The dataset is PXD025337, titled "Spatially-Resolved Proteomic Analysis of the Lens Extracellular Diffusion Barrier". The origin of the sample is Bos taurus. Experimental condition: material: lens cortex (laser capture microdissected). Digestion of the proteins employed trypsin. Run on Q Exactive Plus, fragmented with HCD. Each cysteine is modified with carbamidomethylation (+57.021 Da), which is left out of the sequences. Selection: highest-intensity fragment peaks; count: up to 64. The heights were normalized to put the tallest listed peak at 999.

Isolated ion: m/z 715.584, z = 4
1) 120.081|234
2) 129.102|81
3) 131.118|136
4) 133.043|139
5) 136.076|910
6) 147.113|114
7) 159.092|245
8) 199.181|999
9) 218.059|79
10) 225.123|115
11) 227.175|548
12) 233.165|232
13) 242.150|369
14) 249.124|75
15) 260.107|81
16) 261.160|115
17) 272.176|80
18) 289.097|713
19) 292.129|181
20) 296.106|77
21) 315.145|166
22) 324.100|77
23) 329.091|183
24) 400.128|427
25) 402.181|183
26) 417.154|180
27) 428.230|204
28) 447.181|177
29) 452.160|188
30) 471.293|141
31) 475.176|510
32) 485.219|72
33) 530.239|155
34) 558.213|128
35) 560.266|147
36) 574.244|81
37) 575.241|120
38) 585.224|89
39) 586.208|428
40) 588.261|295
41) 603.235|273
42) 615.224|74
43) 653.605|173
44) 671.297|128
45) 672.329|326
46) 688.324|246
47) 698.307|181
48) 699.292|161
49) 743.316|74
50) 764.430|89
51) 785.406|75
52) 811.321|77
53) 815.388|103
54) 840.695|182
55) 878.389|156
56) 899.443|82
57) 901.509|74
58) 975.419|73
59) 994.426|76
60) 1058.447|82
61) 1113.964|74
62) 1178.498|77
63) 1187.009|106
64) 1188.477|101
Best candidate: IIIFEQENFQGHSHELNGPCPNLK with a calcium ion in place of two protons (+37.947 Da) (unlocalised)
Confidence: 40%
Precursor neutral mass: 2858.307 Da
Matched peaks: 120.081: imm. F, 129.102: y1-H2O, 133.043: imm. C(cam), 147.113: y1, 199.181: a2, 227.175: b2, 471.293: y4, 485.219: internal CPNL, 785.406: y7, 840.695: y21(3+), 878.389: y22(3+), 899.443: y8, 1058.447: y18(2+), 1113.964: y19-NH3(2+), 1178.498: y20-NH3(2+), 1187.009: y20(2+)